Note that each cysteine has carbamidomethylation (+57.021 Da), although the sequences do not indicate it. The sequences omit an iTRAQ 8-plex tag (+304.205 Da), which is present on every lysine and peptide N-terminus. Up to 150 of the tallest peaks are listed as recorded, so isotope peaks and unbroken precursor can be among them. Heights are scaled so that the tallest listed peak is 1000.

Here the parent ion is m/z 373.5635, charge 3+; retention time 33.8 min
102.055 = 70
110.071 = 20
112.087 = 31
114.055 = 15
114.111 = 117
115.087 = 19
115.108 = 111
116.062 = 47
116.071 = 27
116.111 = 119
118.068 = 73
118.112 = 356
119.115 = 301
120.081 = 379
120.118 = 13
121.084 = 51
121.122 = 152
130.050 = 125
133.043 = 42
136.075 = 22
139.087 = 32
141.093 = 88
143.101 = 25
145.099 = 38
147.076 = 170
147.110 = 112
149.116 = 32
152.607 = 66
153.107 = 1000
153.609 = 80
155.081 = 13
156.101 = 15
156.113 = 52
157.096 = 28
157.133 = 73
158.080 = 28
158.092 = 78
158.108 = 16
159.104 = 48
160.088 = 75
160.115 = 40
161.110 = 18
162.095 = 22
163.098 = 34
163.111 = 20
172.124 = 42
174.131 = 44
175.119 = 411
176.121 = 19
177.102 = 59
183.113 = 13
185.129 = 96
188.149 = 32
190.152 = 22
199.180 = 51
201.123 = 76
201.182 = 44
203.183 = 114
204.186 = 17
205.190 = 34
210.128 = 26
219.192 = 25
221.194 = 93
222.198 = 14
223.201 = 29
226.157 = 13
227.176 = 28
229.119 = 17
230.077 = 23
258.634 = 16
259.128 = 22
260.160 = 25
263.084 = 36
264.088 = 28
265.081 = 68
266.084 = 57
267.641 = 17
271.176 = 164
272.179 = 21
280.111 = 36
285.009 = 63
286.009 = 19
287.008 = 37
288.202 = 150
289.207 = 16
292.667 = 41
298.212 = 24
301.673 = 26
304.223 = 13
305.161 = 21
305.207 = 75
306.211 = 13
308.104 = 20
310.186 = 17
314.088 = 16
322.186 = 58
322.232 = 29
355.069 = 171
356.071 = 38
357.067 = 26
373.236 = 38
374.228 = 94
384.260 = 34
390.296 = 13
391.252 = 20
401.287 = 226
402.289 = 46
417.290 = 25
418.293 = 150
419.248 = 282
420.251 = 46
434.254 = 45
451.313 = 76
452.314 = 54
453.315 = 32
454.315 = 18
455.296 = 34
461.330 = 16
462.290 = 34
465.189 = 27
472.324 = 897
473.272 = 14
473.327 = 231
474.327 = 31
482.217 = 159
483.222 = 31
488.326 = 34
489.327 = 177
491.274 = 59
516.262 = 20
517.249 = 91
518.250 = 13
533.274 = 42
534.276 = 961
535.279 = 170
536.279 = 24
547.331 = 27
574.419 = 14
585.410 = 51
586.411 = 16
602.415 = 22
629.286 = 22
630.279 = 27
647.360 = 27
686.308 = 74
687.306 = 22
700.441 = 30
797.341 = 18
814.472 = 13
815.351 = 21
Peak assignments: 175.119 is y1 +R, 288.202 is y2 +I, 401.287 is y3 +L, 472.324 is y4 +A, 585.410 is y5 +I, 700.441 is y6 +D, 419.248 is b1 +N, 534.276 is b2 +D, 647.360 is b3 +I, 158.092 is y1-NH3, 271.176 is y2-NH3, 384.260 is y3-NH3, 454.315 is y4-H2O, 455.296 is y4-NH3, 516.262 is b2-H2O, 517.249 is b2-NH3, 814.472 is b5-NH3, 157.133 is IA-CO internal, 185.129 is IA internal, 199.180 is LI-CO internal, 201.123 is DI-CO internal, 227.176 is LI internal, 229.119 is DI internal, 298.212 is IAL internal, 112.087 is immonium R-NH3, 114.111 is tag reporter, 115.108 is tag reporter, 116.111 is tag reporter, 118.112 is tag reporter, 119.115 is tag reporter, 120.118 is tag reporter, 121.122 is tag reporter, 176.121 is y1 13C, 272.179 is y2-NH3 13C, 289.207 is y2 13C, 402.289 is y3 13C, 420.251 is b1 13C, 473.327 is y4 13C, 474.327 is y4 13C2, 518.250 is b2-NH3 13C, 535.279 is b2 13C, 536.279 is b2 13C2, 586.411 is y5 13C
Ranked matches: {"NDIALIR": "low", "NDLALIR": "low"}
Leucine and isoleucine cannot be told apart here.
Precursor neutral mass: 1117.669 Da

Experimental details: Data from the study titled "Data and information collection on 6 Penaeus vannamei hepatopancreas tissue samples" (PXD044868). Sample species: Penaeus vannamei. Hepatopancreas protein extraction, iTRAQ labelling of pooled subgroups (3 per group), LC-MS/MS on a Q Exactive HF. Cleavage enzyme: trypsin. Recorded on Q Exactive HF.